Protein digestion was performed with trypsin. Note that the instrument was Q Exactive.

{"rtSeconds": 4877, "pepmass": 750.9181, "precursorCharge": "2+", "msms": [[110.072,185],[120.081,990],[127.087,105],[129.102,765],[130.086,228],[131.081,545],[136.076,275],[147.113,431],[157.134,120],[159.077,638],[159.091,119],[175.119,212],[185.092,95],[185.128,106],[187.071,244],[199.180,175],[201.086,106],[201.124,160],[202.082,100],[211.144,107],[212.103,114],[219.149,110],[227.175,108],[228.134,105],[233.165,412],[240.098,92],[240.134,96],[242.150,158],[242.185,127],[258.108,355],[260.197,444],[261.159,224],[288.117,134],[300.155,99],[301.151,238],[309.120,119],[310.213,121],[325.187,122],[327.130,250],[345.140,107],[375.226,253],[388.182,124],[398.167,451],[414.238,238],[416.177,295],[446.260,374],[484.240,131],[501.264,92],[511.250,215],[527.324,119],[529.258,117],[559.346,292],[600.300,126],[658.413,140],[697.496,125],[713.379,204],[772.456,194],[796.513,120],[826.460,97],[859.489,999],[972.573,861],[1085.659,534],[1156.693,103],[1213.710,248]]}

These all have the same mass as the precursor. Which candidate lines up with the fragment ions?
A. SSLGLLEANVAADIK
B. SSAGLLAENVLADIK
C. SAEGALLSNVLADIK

Option C.

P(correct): 99%
Assigned peaks:
147.11: y1 +K
260.20: y2 +I
375.23: y3 +D
446.26: y4 +A
559.35: y5 +L
658.41: y6 +V
772.46: y7 +N
859.49: y8 +S
972.57: y9 +L
1085.66: y10 +L
1156.69: y11 +A
1213.71: y12 +G
159.08: b2 +SA
288.12: b3 +E
345.14: b4 +G
416.18: b5 +A
529.26: b6 +L
129.10: y1-H2O
130.09: y1-NH3
242.19: y2-H2O
327.13: b4-H2O
398.17: b5-H2O
511.25: b6-H2O
131.08: a2
388.18: a5
501.26: a6
157.13: int(AL-CO)
185.13: int(AL)
187.07: int(EG)
199.18: int(LL-CO)
201.09: int(AE)
201.12: int(LS)
202.08: int(SN)
227.18: int(LL)
240.10: int(AEG-H2O)
242.15: int(GAL)
258.11: int(AEG)
300.16: int(LAD)
301.15: int(SNV)
414.24: int(LSNV)